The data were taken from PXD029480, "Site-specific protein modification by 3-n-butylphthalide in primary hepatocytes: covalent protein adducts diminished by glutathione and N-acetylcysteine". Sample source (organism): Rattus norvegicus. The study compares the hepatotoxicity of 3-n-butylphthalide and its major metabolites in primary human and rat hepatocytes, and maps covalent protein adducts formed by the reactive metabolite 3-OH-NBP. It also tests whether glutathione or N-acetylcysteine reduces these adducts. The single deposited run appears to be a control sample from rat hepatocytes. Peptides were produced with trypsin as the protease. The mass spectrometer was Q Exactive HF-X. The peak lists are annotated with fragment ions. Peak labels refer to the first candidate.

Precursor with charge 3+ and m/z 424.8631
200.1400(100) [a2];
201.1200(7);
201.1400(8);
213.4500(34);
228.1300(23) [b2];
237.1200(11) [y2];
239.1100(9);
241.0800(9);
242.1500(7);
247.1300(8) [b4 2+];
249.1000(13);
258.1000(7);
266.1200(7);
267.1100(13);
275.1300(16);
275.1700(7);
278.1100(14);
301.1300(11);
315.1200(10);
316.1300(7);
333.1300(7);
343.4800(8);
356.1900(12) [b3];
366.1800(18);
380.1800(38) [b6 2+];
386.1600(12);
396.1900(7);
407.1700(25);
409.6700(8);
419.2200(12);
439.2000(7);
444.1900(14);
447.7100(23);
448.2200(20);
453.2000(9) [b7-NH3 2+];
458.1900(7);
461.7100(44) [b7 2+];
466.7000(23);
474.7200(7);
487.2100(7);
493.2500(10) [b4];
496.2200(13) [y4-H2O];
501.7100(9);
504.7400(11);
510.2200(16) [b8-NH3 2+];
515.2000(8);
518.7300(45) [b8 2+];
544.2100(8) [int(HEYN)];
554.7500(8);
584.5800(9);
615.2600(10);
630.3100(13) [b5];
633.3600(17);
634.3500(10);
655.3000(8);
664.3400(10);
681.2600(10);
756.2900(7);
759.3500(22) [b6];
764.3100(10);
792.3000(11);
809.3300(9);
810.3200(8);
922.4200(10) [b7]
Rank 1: NLQHHEYNAF
Confidence in the match: very strong
Elemental formula: C57H77N17O17
Theoretical neutral mass: 1271.5683 Da
Error: -0.7 ppm
Share of listed intensity explained: 41%
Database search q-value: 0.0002
Observed mass: 1271.567 Da
Peptide ends: one end was not made by the enzyme